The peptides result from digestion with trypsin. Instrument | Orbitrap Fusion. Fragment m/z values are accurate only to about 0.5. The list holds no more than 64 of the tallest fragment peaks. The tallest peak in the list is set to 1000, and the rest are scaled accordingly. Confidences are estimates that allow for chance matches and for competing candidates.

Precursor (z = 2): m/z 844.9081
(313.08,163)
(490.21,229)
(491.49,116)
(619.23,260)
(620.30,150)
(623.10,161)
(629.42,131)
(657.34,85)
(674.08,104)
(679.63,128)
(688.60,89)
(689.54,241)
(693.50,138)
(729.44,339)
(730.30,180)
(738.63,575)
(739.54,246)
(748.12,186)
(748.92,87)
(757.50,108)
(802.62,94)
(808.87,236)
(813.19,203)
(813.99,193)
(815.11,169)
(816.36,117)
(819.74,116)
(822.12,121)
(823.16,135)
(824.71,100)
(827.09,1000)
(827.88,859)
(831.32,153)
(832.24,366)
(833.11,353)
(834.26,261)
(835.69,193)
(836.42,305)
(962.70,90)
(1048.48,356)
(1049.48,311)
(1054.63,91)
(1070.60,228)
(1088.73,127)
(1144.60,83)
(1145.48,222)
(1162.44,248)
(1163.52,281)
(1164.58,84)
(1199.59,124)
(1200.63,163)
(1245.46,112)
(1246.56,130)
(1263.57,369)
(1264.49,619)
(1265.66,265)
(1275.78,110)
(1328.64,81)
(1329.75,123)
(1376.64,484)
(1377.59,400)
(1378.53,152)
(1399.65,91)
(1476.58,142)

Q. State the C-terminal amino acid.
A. R, arginine.

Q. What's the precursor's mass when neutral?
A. The value is 1687.802 Da, the product of (m/z − 1.00728) and 2.

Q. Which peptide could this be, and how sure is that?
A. NVVLTNSENVEEADR (prob. 99%)

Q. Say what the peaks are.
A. y4 = 490.21, y5 = 619.23, y7 = 832.24, y9 = 1048.48, y10 = 1162.44, y11 = 1263.57, y12 = 1376.64, y13++ = 738.63, b3 = 313.08, b10 = 1070.60, b11 = 1199.59, b12 = 1328.64, b13 = 1399.65, y10-NH3 = 1145.48, y11-NH3 = 1246.56, y12 isotope = 1377.59

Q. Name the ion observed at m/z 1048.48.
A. You are looking at y9 at m/z 1048.48, which corresponds to the last 9 residues (SENVEEADR), charge 1+.